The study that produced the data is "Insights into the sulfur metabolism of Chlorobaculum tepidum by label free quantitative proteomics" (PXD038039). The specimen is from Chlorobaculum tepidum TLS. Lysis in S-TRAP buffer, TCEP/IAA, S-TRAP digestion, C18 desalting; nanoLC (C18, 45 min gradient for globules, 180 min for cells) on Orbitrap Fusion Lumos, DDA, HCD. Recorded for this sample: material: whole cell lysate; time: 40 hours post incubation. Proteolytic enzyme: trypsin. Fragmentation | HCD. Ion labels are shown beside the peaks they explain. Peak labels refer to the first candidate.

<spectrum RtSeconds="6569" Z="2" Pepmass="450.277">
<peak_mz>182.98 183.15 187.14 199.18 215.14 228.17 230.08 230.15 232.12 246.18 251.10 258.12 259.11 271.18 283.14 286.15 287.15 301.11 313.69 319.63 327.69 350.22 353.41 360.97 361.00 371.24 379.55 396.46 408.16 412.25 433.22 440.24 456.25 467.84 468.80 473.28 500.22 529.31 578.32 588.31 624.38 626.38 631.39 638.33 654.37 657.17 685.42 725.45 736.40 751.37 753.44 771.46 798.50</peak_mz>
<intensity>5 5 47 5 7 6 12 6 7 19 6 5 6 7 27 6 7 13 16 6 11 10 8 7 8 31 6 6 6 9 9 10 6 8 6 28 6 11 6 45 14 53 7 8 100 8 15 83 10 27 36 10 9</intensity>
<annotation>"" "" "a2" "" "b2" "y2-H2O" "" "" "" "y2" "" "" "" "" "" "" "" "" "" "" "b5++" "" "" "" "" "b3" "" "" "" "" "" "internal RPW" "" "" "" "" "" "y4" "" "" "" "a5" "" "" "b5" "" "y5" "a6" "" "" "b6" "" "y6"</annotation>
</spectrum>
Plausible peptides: {"TIRPWVK": "highly likely"}
Modifications: none; Calculated monoisotopic mass: 898.5389 Da; Bond coverage: 5 of 6; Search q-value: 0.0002; Protein: Uncharacterized protein (CT0504, Q8KF28); Observed mass: 898.539 Da; Order not shown by the fragments: P4-W5